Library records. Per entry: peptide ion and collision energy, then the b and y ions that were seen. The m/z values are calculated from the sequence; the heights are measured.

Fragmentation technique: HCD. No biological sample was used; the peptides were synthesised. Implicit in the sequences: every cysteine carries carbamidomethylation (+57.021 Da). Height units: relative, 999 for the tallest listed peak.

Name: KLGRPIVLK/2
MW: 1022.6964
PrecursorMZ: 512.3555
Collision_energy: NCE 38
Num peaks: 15
147.113 989 y1
242.186 130 b2
260.197 401 y2
333.227 160 b6++
359.265 51 y3
382.761 240 b7++
439.303 56 b8++
455.309 270 b4
552.362 27 b5
569.402 105 y5
665.446 347 b6
764.514 999 b7
782.525 760 y7
877.598 408 b8
895.609 983 y8

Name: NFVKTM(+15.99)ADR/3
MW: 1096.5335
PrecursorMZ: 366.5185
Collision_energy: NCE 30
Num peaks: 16
175.119 368 y1
181.095 14 y3++
254.613 16 y4++
262.119 11 b2
290.146 166 y2
305.137 50 y5++
361.183 506 y3
361.187 506 b3
369.184 999 y6++
369.186 999 b6++
418.718 371 y7++
492.253 42 y8++
508.218 181 y4
609.266 740 y5
737.361 136 y6
737.365 136 b6

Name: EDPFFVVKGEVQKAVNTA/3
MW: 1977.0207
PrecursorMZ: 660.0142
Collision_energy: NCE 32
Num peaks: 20
191.103 585 y2
245.077 557 b2
305.146 235 y3
342.130 116 b3
404.214 77 y4
489.198 95 b4
572.820 545 y11++
603.346 310 y6
622.354 456 y12++
636.266 78 b5
671.888 505 y13++
731.405 266 y7
745.422 999 y14++
818.956 506 y15++
830.473 171 y8
867.483 583 y16++
959.516 85 y9
1016.537 421 y10
1144.632 290 y11
1243.700 117 y12

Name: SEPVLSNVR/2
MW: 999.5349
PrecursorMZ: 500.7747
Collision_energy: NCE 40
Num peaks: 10
175.119 522 y1
217.082 186 b2
274.187 39 y2
314.135 23 b3
388.230 38 y3
392.737 95 y7++
475.262 353 y4
588.346 999 y5
687.415 328 y6
784.468 396 y7

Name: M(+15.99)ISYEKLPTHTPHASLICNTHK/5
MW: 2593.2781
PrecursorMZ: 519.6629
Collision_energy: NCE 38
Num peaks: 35
147.113 420 y1
261.127 291 b2
284.172 541 y2
330.150 177 y5++
348.159 154 b3
385.219 250 y3
386.692 95 y6++
426.552 30 y11+++
443.234 64 y7++
472.239 132 b12+++
486.750 49 y8++
499.262 411 y4
505.921 119 y13+++
522.269 85 y9++
539.604 52 y14+++
540.276 41 b9++
570.615 35 b15+++
571.955 134 y15+++
590.798 172 y10++
608.310 59 b16+++
639.325 178 y11++
640.265 48 b5
659.293 999 y5
689.848 94 y12++
707.855 42 b12++
737.363 50 b19+++
758.378 80 y13++
772.377 475 y6
808.902 59 y14++
857.428 98 y15++
885.461 137 y7
972.493 252 y8
1043.530 162 y9
1180.589 41 y10
1277.642 134 y11

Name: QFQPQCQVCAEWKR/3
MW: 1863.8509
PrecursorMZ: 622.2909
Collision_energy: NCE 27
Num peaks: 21
175.119 40 y1
245.150 7 y3++
276.134 79 b2
303.214 9 y2
404.193 54 b3
425.205 41 y6++
474.740 28 y7++
489.293 30 y3
538.769 21 y8++
618.336 21 y4
618.784 87 y9++
682.814 42 y10++
689.373 35 y5
731.340 999 y11++
795.369 60 y12++
849.404 130 y6
868.903 12 y13++
917.393 11 b7
948.472 47 y7
1076.531 15 y8
1236.561 42 y9

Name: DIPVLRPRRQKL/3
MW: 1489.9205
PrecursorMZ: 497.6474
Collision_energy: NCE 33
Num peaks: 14
132.102 26 y1
229.118 53 b2
260.197 9 y2
326.171 4 b3
388.255 2 y3
399.259 9 y6++
477.309 18 y7++
533.851 23 y8++
544.357 6 y4
552.343 4 b9++
583.386 49 y9++
616.373 3 b10++
631.912 999 y10++
797.510 3 y6

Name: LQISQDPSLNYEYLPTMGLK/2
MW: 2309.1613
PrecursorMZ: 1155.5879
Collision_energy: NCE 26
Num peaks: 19
242.150 932 b2
317.218 65 y3
355.234 262 b3
442.266 72 b4
448.259 44 y4
646.359 999 y6
685.352 385 b6
759.443 291 y7
813.416 155 y14++
922.507 159 y8
982.520 56 b9
1035.017 80 y18++
1051.549 77 y9
1214.613 222 y10
1328.656 255 y11
1441.740 50 y12
1625.824 844 y14
1740.851 169 y15
1955.942 83 y17

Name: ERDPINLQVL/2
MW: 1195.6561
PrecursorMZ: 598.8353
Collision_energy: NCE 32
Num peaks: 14
132.102 259 y1
231.170 289 y2
286.151 45 b2
359.229 23 y3
363.182 195 b6++
401.178 101 b3
419.725 272 b7++
483.754 68 b8++
498.231 54 b4
533.288 111 b9++
611.315 385 b5
725.358 999 b6
838.442 451 b7
966.500 928 b8